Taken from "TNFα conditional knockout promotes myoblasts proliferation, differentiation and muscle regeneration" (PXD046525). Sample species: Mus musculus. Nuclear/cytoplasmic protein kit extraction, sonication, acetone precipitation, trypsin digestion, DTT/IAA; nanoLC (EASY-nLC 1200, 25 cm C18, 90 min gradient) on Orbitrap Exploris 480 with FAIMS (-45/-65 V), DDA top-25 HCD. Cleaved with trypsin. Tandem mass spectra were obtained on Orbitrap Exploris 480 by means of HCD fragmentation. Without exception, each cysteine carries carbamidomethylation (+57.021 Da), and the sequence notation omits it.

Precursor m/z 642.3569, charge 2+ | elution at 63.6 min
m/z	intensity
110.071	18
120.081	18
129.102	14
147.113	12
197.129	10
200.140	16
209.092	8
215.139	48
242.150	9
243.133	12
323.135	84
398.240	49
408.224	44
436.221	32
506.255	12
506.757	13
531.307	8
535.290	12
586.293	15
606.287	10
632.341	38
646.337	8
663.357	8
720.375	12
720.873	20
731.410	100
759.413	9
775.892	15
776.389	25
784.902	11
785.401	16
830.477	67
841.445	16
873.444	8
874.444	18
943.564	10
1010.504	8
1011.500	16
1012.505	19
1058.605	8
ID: EPNLVVSFPGPK
Certainty: very high, 99%
Mods: none; Precursor mass error: +5.5 ppm; Matched intensity: 51%; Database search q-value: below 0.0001; Protein match: Autophagy-related protein 2 homolog B (Atg2b, Q80XK6); Organism: Mus musculus; Precursor neutral mass: 1282.699 Da; Stretches of unproven order: E1-N3, S7-F8, P9-P11
Peak assignments:
y7 731.410
b3-H2O 323.135
y8 830.477
y4 398.240
y6 632.341
b4-H2O 436.221
Imm-F 120.081
y1-H2O 129.102
b5-H2O 535.290
y1 147.113
y9 943.564
b2-H2O 209.092